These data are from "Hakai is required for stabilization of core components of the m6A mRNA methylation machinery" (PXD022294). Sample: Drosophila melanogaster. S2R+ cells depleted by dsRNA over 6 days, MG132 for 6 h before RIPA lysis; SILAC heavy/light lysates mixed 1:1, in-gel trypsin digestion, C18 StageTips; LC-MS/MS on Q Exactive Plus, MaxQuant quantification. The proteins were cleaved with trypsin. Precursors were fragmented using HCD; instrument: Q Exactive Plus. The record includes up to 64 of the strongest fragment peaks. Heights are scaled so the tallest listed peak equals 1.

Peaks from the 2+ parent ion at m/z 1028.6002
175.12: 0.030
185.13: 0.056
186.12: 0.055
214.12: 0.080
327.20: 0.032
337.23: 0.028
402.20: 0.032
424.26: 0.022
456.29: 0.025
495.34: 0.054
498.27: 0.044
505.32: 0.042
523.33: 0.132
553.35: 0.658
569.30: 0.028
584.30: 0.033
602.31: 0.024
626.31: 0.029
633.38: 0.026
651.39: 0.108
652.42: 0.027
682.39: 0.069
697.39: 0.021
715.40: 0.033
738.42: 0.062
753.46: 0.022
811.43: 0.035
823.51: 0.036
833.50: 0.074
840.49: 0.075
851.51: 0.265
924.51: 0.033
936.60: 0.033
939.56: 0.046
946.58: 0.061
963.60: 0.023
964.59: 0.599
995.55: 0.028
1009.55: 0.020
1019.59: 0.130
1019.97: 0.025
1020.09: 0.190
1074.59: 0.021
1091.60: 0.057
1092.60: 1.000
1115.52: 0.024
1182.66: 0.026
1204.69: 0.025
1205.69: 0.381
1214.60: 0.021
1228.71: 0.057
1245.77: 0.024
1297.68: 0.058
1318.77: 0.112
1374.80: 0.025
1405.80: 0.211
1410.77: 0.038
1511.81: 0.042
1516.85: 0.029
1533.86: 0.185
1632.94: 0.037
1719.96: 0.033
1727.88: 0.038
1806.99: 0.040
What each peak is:
185.13,y1 +R(+10.01)
498.27,y4 +NAQ
569.30,y5 +A
682.39,y6 +L
811.43,y7 +E
924.51,y8 +L
995.55,y9 +A
1092.60,y10 +P
1205.69,y11 +I
1318.77,y12 +I
1405.80,y13 +S
1533.86,y14 +Q
1632.94,y15 +V
1719.96,y16 +S
1806.99,y17 +S
337.23,b3 +K(+8.01)IS
424.26,b4 +S
523.33,b5 +V
651.39,b6 +Q
738.42,b7 +S
851.51,b8 +I
964.59,b9 +I
1245.77,b12 +PAL
1374.80,b13 +E
1074.59,y10-H2O
1516.85,y14-NH3
505.32,b5-H2O
633.38,b6-H2O
833.50,b8-H2O
946.58,b9-H2O
495.34,a5
823.51,a8
936.60,a9
1019.59,parent-H2O²⁺
1020.09,parent-NH3²⁺
402.20,internal SSVQ
Likeliest peptide: K(+8.01)ISSVQSIIPALELANAQR(+10.01) (very high)
Modifications: a heavy SILAC label on K1 and a heavy SILAC label on R19; Monoisotopic mass: 2055.1807 Da; Precursor error: +2.5 ppm; Backbone bonds with an ion: 15 of 18; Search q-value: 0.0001; Organism: Drosophila melanogaster; Neutral mass: 2055.186 Da; Residues the ladder does not order: K1-I2, N16-Q18